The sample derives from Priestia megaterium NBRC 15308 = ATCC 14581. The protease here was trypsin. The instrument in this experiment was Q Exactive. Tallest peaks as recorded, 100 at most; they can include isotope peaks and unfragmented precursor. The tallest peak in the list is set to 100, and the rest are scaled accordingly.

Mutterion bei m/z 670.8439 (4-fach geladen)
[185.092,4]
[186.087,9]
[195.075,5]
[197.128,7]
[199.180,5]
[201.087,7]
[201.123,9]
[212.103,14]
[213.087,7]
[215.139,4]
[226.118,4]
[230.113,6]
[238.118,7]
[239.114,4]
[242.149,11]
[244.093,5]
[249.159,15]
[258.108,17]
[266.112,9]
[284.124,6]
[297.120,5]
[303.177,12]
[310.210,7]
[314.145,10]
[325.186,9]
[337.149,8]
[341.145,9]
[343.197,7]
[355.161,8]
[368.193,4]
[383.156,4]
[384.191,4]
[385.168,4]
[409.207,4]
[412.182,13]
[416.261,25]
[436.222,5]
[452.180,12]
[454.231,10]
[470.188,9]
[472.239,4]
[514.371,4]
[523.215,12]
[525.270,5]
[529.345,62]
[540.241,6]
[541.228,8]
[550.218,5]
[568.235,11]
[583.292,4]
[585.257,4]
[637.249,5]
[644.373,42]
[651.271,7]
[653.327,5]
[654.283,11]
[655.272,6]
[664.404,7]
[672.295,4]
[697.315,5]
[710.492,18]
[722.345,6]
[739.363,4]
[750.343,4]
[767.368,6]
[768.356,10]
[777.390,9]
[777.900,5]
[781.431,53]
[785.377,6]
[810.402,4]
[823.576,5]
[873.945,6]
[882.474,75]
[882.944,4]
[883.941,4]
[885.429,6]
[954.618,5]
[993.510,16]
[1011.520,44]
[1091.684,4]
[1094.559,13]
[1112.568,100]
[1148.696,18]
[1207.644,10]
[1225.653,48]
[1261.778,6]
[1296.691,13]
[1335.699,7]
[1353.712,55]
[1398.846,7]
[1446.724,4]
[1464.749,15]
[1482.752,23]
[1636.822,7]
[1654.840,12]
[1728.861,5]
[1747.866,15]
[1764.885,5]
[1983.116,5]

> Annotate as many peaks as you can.
303.177  y2+
416.261  y3+
529.345  y4+
644.373  y5+
781.431  y6+
882.474  y7+
1011.520  y8+
1112.568  y9+
1225.653  y10+
1296.691  y11+
1353.712  y12+
1482.752  y13+
1654.840  y15+
186.087  b2+
314.145  b3+
585.257  b6+
785.377  b8+
993.510  y8-H2O+
1094.559  y9-H2O+
1207.644  y10-H2O+
1335.699  y12-H2O+
1464.749  y13-H2O+
1636.822  y15-H2O+
1764.885  y16-H2O+
882.944  y16-H2O++
297.120  b3-NH3+
568.235  b6-NH3+
654.283  b7-H2O+
655.272  b7-NH3+
767.368  b8-H2O+
768.356  b8-NH3+
197.128  internal LT-H2O
201.087  internal AE
201.123  internal SL
212.103  internal QT-H2O
215.139  internal LT
230.113  internal QT
239.114  internal TH
242.149  internal IQ
244.093  internal QD
258.108  internal AEG
325.186  internal IQT-H2O
343.197  internal IQT

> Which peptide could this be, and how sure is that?
NAQDGVSLIQTAEGALTETHDILQR
Chance of being right: 99%